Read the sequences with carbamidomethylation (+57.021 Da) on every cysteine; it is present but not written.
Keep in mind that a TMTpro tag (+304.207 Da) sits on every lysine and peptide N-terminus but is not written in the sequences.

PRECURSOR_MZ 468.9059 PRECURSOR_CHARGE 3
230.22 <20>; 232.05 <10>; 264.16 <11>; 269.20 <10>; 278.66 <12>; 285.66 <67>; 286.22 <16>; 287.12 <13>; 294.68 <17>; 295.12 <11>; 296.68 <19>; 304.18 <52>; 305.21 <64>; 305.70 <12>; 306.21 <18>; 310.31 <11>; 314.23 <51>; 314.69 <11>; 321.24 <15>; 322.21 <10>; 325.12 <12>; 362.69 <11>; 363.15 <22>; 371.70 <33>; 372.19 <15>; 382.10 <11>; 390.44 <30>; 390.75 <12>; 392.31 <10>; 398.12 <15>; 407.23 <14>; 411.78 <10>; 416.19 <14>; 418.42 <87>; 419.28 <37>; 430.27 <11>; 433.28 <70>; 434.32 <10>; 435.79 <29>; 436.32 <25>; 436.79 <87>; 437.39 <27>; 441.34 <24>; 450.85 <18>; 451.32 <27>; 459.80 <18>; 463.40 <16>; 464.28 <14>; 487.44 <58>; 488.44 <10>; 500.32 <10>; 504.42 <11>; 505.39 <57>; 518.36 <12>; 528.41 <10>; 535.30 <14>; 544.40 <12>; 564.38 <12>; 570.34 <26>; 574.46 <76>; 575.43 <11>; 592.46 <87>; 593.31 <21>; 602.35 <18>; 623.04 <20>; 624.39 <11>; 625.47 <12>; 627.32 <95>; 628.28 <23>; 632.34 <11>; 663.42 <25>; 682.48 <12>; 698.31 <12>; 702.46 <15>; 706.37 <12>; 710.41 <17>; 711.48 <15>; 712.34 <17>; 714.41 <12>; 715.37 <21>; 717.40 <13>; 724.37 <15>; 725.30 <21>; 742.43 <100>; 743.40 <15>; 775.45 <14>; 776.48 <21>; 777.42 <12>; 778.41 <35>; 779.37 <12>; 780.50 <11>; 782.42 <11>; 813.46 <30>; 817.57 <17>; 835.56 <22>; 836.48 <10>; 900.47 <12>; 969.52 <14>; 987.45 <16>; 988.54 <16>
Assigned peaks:
* 304.18 = y2 +ER
* 433.28 = y3 +E
* 570.34 = y4 +H
* 285.66 = y4 2+
* 627.32 = y5 +G
* 314.23 = y5 2+
* 742.43 = y6 +N[Deamidated]
* 371.70 = y6 2+
* 813.46 = y7 +A
* 407.23 = y7 2+
* 900.47 = y8 +S
* 450.85 = y8 2+
* 987.45 = y9 +S
* 505.39 = b2 +LS
* 592.46 = b3 +S
* 663.42 = b4 +A
* 778.41 = b5 +N[Deamidated]
* 835.56 = b6 +G
* 574.46 = b3-H2O
* 418.42 = b1 or b6 2+
* 434.32 = y3 13C
* 575.43 = b3-H2O 13C
* 593.31 = b3 13C
* 628.28 = y5 13C
* 743.40 = y6 13C
* 779.37 = b5 13C
* 836.48 = b6 13C
Matches:
#1 LSSAN[Deamidated]GHEER: 99%
Monoisotopic mass: 1403.6966 Da; Precursor mass error: -0.5 ppm; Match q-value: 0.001; Protein's organism: Homo sapiens; Measured neutral mass: 1403.696 Da; Stretches of unproven order: E9-R10

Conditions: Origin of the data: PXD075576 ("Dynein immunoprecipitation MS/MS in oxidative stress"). The sample originates from Homo sapiens. Enzyme used for proteolysis: trypsin. For these measurements the instrument was Orbitrap Eclipse and fragmentation was done by HCD. Fragment masses are of low resolution, good to about 0.5 m/z.